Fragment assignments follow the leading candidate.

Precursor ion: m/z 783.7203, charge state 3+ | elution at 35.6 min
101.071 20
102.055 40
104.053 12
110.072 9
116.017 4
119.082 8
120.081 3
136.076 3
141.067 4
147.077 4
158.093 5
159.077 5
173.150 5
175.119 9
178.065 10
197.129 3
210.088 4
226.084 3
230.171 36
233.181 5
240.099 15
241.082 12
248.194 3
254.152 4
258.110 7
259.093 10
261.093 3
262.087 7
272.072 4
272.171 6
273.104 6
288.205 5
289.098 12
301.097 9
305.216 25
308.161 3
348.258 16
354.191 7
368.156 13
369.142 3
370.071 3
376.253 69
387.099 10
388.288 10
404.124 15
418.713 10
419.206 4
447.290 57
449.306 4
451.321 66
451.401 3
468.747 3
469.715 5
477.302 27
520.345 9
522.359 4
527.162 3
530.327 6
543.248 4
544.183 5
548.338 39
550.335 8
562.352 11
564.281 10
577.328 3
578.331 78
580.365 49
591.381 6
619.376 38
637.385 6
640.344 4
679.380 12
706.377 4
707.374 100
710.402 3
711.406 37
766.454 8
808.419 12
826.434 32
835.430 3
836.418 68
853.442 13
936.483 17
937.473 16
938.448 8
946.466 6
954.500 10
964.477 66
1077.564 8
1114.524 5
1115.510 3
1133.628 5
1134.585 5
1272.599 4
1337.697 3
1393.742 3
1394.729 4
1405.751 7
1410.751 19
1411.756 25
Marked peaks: 101.071 -> immonium Q, 102.055 -> immonium E, 104.053 -> immonium M, 141.067 -> GT-H2O internal, 159.077 -> GT internal, 240.099 -> EQ-H2O internal, 241.082 -> EE-H2O internal, 258.110 -> EQ internal, 259.093 -> EE internal, 261.093 -> ME internal, 262.087 -> TC(cam) internal, 289.098 -> C(cam)Q internal, 305.216 -> intact tag, 348.258 -> a(1), 376.253 -> b(1), 404.124 -> C(cam)QD internal, 447.290 -> b(2), 451.321 -> y(1), 468.747 -> y(5)-H2O++, 550.335 -> a(3), 562.352 -> y(2)-H2O, 578.331 -> b(3), 580.365 -> y(2), 679.380 -> a(4), 707.374 -> b(4), 711.406 -> y(3), 808.419 -> y(4)-H2O, 826.434 -> y(4), 836.418 -> b(5), 936.483 -> y(5)-H2O, 937.473 -> y(5)-NH3, 946.466 -> b(6)-H2O, 954.500 -> y(5), 964.477 -> b(6), 1077.564 -> b(7), 1114.524 -> y(6), 1134.585 -> b(8), 1272.599 -> y(8)
Proposed peptide: (tmtpro)-AAMEEQLGTC(cam)QDMEK(tmtpro) 99%
Modified residues: a TMTpro tag on the N-terminus, carbamidomethylation on C10 and a TMTpro tag on K15; Calculated mass: 2348.1307 Da; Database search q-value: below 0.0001; Protein match: Adenomatous polyposis coli protein (Apc, Q61315); Location: 196-210; Species: Mus musculus

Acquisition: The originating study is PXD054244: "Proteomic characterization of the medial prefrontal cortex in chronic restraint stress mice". Sample: Mus musculus. Recorded for this sample: material: medial prefrontal cortex. Enzyme used for proteolysis: trypsin. The experiment used Orbitrap Fusion Lumos as its mass spectrometer.